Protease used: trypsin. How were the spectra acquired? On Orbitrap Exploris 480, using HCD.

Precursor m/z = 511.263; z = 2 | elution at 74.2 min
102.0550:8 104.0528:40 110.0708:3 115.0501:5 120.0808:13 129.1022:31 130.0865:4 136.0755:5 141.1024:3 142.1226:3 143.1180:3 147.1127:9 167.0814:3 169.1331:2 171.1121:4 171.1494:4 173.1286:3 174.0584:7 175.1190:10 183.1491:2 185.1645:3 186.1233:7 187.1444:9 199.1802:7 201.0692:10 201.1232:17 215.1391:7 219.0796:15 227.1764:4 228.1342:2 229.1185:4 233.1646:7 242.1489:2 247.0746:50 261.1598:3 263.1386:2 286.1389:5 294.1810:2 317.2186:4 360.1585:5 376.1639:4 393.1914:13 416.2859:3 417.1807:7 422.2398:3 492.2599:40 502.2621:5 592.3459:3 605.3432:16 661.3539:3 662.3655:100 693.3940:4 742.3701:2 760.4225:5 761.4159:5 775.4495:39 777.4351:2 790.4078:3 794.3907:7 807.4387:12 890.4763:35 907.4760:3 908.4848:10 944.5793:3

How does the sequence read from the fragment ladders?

Neutral precursor mass: 1020.511 Da, from m/z 511.263 at charge 2+.

Take water plus a proton (19.018) as the start and read the y series from the C-terminus:
y1 175.1190: +156.1012 = R
y3 393.1914: +218.0724 = possibly A + M(+15.99), or M + S
y4 492.2599: +99.0685 = V
y5 605.3432: +113.0833 = L/I
y6 662.3655: +57.0223 = G
y7 775.4495: +113.0840 = L/I
y8 890.4763: +115.0268 = D
Between the last y ion and the whole peptide (MH+): 131.04 = M

Series: b; read from: N-terminus; start: a proton (1.007):
b2 247.0746: +246.0673 = possibly D + M
b3 360.1585: +113.0839 = L/I
b4 417.1807: +57.0222 = G

From these steps alone: MDLGLV<218.0724>R. L is written for L/I.

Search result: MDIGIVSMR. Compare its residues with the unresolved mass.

SM accounts for the 218.0724 gap (calc. 218.073).
The whole peptide comes to 1020.510 Da, against 1020.511 measured.

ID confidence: 0.99
Peak identities: 104.0528 -> Imm-M, 143.1180 -> int IG-CO, 171.1121 -> int IG, 175.1190 -> y1+, 201.1232 -> int DI-CO, 219.0796 -> a2+, 229.1185 -> int DI, 247.0746 -> b2+, 286.1389 -> int DIG, 360.1585 -> b3+, 376.1639 -> y3-NH3+, 393.1914 -> y3+, 417.1807 -> b4+, 492.2599 -> y4+, 502.2621 -> precursor-H2O++, 605.3432 -> y5+, 662.3655 -> y6+, 775.4495 -> y7+, 890.4763 -> y8+